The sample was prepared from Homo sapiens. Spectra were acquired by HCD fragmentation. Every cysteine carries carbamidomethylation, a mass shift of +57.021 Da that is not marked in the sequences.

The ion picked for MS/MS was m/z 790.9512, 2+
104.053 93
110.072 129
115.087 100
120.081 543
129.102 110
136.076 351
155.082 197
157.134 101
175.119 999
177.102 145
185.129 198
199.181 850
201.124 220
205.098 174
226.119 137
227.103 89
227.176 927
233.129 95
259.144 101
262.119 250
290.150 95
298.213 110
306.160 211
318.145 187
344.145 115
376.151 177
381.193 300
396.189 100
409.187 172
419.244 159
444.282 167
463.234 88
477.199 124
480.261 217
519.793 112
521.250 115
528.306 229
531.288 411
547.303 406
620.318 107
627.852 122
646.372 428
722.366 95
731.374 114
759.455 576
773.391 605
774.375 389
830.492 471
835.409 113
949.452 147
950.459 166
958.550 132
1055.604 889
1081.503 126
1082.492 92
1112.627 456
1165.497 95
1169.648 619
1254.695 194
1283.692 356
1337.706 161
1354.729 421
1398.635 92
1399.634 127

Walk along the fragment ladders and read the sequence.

The 2+ precursor ion, m/z 790.9512, has neutral mass 1579.888 Da.

With water plus a proton (19.018) as the starting point, the y ladder from the C-terminus reads:
y1 175.119: +156.101 = R
y2 306.160: +131.041 = M
y3 419.244: +113.084 = L/I
y4 547.303: +128.059 = Q
y5 646.372: +99.069 = V
y6 759.455: +113.083 = L/I
y7 830.492: +71.037 = A
y8 958.550: +128.058 = Q
y9 1055.604: +97.054 = P
y10 1112.627: +57.023 = G
y11 1169.648: +57.021 = G
y12 1283.692: +114.044 = N
y13 1354.729: +71.037 = A
The whole peptide (MH+) lies 226.17 above the last y ion, matching a gap consistent with L/I + L/I

In the b series, reading runs from the N-terminus and begins at a proton (1.007):
b2 227.176: +226.169 = a gap consistent with L/I + L/I
b3 298.213: +71.037 = A

What the steps support is <226.169>ANGGPQALVQLMR; they leave the rest open. Read L as L or I.

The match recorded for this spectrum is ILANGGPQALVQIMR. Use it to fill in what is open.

IL weighs 226.168, for the gap of 226.169.
Whole peptide: calculated 1579.887 Da, measured 1579.888.

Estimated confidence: 0.99
Annotated peaks: Imm-M at 104.053 | int. GP at 155.082 | y1 at 175.119 | a2 at 199.181 | int. PQ at 226.119 | b2 at 227.176 | b3 at 298.213 | y2 at 306.160 | y3 at 419.244 | y9-NH3 2+ at 519.793 | y9 2+ at 528.306 | y4 at 547.303 | y5 at 646.372 | y6 at 759.455 | y7 at 830.492 | y8 at 958.550 | y9 at 1055.604 | y10 at 1112.627 | y11 at 1169.648 | y12 at 1283.692 | y13-NH3 at 1337.706 | y13 at 1354.729
Probable co-eluting peptide: LALPYDTPVPGYMNNTVNTMR [z=3] - b2 at 185.129 | y4 at 521.250 | y5 at 620.318 | y7 at 835.409 | y8 at 949.452